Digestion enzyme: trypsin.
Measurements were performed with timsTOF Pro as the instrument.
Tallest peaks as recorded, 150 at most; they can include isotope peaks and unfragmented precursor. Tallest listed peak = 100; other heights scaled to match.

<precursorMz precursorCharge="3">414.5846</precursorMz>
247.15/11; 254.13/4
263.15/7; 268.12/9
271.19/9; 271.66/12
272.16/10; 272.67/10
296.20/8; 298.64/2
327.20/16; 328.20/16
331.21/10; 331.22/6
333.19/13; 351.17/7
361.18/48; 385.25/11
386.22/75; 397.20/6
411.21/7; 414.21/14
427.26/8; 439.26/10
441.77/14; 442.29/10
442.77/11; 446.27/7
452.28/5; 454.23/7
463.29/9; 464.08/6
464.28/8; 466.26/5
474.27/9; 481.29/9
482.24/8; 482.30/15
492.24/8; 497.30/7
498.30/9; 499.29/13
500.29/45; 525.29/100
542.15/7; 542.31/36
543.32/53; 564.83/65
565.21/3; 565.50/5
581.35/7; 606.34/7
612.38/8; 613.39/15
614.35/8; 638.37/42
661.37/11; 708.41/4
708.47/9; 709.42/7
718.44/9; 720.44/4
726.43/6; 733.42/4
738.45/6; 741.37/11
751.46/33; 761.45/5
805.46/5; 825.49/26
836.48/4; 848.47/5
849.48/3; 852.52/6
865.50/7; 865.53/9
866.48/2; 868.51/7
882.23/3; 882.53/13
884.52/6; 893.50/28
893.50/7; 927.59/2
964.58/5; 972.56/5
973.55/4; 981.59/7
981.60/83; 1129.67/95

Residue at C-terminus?
R (arginine).

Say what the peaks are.
y2 = 331.22, y4 = 542.31, y4^2 = 271.66, y5^2 = 328.20, y7 = 882.53, y7^2 = 441.77, y8 = 981.59, y9^2 = 564.83, b4 = 474.27, y4-NH3 = 525.29, y4-NH3^2 = 263.15, y5-NH3 = 638.37, y6-NH3 = 751.46, y7-NH3 = 865.50, y8-NH3 = 964.58, a4 = 446.27, int VNL = 327.20, int IPNR = 481.29

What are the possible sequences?
IFVNLIPNRR
ID confidence: 0.90

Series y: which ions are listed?
y2, y4, y5, y7, y8 and y9.

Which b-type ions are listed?
b4.